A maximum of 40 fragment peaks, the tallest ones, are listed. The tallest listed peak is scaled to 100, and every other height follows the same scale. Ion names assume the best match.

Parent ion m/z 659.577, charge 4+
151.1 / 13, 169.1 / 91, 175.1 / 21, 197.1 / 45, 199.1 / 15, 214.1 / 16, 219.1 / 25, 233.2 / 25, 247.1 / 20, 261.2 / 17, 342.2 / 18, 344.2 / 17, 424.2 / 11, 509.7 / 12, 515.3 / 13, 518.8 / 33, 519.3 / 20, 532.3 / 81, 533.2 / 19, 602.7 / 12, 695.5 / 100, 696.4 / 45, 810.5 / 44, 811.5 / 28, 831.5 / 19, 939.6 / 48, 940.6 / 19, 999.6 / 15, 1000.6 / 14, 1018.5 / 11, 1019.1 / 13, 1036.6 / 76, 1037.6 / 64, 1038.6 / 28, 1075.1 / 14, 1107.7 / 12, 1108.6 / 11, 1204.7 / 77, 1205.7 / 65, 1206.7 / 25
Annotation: 175.1 = y1; 532.3 = y4; 695.5 = y5; 810.5 = y6; 939.6 = y7; 1036.6 = y8; 518.8 = y8++; 1107.7 = y9; 1204.7 = y10; 831.5 = y21+++; 515.3 = y4-NH3; 214.1 = a2; 533.2 = y4 13C; 696.4 = y5 13C; 811.5 = y6 13C; 940.6 = y7 13C; 1037.6 = y8 13C; 1205.7 = y10 13C
Hits:
#1 [+57.0215]-SPVFLYEDHTGKPAPEDYPLFR: 0.15
#2 SPVFLYEDH[+57.0215]TGKPAPEDYPLFR: 0.10
Too few site-determining ions to place the modification firmly.

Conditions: Proteolytic enzyme: trypsin. How were the ions fragmented? By HCD. Fragments were measured at unit resolution, so match them within 0.5 m/z.